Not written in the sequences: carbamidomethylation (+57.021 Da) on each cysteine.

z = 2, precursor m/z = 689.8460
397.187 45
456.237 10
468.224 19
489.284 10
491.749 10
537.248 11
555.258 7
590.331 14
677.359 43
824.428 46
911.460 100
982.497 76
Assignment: LN(-17.03)WASFSTGEKR, probability 0.35 or IN(-17.03)WASFSTGEKR, probability 0.35 or another sequence or form, probability 0.30
The sequence fits with Ile and with Leu.
Neutral mass: 1377.677 Da
Peak annotations (best match): 489.284 -> y4+; 590.331 -> y5+ +T; 677.359 -> y6+ +S; 824.428 -> y7+ +F; 911.460 -> y8+ +S; 456.237 -> y8++; 982.497 -> y9+ +A; 491.749 -> y9++; 397.187 -> b3+ +LN(-17.03)W; 468.224 -> b4+ +A; 555.258 -> b5+ +S; 537.248 -> b5-H2O+

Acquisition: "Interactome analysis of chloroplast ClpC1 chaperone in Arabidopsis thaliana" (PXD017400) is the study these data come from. The sample originates from Arabidopsis thaliana. The sample: material: rosette leaf, StrepTactin affinity eluate. Digest: trypsin. Mass spectrometer used: Q Exactive.